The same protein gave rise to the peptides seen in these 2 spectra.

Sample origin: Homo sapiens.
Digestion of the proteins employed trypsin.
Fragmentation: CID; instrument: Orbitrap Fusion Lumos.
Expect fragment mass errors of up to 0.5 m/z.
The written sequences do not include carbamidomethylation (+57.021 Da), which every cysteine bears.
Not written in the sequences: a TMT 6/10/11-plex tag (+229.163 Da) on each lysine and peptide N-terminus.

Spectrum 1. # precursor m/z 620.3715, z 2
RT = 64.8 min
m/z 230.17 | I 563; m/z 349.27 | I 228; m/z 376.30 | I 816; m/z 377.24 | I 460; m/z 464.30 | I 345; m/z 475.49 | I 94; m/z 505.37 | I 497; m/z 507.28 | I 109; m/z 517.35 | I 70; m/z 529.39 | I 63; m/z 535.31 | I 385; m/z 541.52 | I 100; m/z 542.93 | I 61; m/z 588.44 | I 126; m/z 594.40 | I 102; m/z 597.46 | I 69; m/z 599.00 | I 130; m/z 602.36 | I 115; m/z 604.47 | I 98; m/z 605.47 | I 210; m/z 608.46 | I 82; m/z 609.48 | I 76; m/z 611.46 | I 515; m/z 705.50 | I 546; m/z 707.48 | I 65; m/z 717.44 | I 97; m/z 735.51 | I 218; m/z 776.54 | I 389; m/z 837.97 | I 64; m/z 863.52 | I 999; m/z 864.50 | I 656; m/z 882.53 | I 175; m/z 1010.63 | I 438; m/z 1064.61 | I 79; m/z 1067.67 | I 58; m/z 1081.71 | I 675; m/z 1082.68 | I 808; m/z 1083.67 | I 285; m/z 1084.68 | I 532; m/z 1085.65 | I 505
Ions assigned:
376.30 → y1
505.37 → y2
705.50 → y4
776.54 → y5
863.52 → y6
464.30 → b2
535.31 → b3
735.51 → b5
517.35 → b3-H2O
604.47 → b4-H2O
717.44 → b5-H2O
349.27 → a1
507.28 → a3
594.40 → a4
707.48 → a5
611.46 → p-H2O(2+)
Interpretation: FSASIEK
Probability: 98%

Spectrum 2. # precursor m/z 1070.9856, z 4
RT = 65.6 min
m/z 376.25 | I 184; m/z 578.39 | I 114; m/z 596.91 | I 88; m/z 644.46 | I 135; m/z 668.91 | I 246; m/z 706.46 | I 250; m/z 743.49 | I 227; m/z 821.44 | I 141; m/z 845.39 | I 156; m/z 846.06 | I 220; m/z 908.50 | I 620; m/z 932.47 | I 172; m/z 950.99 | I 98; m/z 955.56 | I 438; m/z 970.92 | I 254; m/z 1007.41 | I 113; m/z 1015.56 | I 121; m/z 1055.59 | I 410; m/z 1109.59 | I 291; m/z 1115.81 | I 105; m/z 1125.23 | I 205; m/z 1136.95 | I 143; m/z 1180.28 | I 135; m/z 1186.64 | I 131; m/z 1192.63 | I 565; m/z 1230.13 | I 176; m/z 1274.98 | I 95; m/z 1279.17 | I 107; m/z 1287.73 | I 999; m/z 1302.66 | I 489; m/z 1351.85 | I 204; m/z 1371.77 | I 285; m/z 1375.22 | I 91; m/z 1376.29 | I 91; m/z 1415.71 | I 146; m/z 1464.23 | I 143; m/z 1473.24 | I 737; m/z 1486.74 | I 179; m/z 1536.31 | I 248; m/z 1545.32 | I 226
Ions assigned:
376.25 → y1
578.39 → y3
706.46 → y4
821.44 → y5
908.50 → y6
1055.59 → y7
1192.63 → y8
596.91 → y8(2+)
668.91 → y10(2+)
932.47 → y21(3+)
970.92 → y22(3+)
1109.59 → y26(3+)
1180.28 → y28(3+)
1274.98 → y31(3+)
644.46 → b4
743.49 → b5
955.56 → b7
1371.77 → b11
1486.74 → b12
950.99 → b15(2+)
1015.56 → b16(2+)
1136.95 → b18(2+)
1230.13 → b19(2+)
1287.73 → b20(2+)
1351.85 → b21(2+)
1415.71 → b22(2+)
1473.24 → b23(2+)
1545.32 → b25(2+)
1125.23 → b27(3+)
1302.66 → b32(3+)
1464.23 → b23-H2O(2+)
1536.31 → b25-H2O(2+)
Interpretation: TQGQVPDSLTDDREEEENWDQQDGSHFSDQSDK
Probability: 99%

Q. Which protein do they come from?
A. Histone-lysine N-methyltransferase SETD2 (SETD2, Q9BYW2).